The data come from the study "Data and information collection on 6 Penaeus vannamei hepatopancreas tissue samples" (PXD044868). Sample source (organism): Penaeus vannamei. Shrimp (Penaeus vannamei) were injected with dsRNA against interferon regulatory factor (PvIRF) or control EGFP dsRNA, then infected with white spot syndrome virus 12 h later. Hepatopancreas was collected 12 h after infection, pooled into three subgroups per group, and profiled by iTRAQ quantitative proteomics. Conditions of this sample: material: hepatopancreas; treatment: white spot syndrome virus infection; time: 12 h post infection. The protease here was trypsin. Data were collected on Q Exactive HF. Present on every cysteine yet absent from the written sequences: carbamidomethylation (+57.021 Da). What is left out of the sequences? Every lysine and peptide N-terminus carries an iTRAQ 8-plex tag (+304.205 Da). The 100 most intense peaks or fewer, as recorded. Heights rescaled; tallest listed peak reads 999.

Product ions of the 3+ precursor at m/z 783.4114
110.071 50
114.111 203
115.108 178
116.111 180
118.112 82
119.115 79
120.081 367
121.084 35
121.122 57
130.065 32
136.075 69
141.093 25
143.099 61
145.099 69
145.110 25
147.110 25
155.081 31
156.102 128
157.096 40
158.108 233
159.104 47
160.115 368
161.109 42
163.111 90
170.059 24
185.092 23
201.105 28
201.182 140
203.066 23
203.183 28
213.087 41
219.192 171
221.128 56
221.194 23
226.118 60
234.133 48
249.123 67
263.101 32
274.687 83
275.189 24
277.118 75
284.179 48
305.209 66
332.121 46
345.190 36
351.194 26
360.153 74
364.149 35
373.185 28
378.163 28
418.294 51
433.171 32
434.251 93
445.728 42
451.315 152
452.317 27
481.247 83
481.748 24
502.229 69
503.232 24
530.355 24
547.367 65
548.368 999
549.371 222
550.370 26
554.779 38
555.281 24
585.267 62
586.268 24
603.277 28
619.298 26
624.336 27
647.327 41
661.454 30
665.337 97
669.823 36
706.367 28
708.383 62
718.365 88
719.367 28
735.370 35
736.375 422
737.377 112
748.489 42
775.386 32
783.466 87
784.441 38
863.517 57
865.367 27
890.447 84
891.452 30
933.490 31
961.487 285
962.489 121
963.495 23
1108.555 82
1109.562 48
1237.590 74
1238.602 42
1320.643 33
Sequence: ESGSAPGAFETFDSIPK (confidence 0.99)
Theoretical neutral mass: 2347.2157 Da; Precursor mass error: -1.4 ppm; Intensity explained: 61%; Backbone bonds with an ion: 12 of 16; Protein: Fibronectin type-III domain-containing protein (C7M84_013953, A0A423SUM8); Species: Penaeus vannamei; Stretches of unproven order: S2-S4, P6-G7, T11-F12
Ion assignments:
- tag reporter, 114.111
- tag reporter, 115.108
- tag reporter, 116.111
- tag reporter, 118.112
- tag reporter, 119.115
- tag reporter, 121.122
- int(PG), 155.081
- int(DS), 203.066
- int(TF-CO), 221.128
- int(APG), 226.118
- int(TF), 249.123
- int(FD), 263.101
- y2²⁺, 274.687
- y2²⁺+i, 275.189
- int(FE), 277.118
- cleaved tag, 305.209
- int(FET-H2O), 360.153
- int(TFD), 364.149
- int(PGAF), 373.185
- int(FET), 378.163
- b1, 434.251
- y1, 451.315
- y1+i, 452.317
- int(PGAFE), 502.229
- int(PGAFE)+i, 503.232
- y2-H2O, 530.355
- y2, 548.368
- y2+i, 549.371
- y2+2i, 550.370
- int(PGAFET), 603.277
- b4-H2O, 647.327
- y3, 661.454
- b4, 665.337
- a5, 708.383
- b5-H2O, 718.365
- b5-H2O+i, 719.367
- b5, 736.375
- b5+i, 737.377
- y4, 748.489
- y5, 863.517
- b7, 890.447
- b7+i, 891.452
- a8, 933.490
- b8, 961.487
- b8+i, 962.489
- b8+2i, 963.495
- b9, 1108.555
- b9+i, 1109.562
- b10, 1237.590
- b10+i, 1238.602
- b11-H2O, 1320.643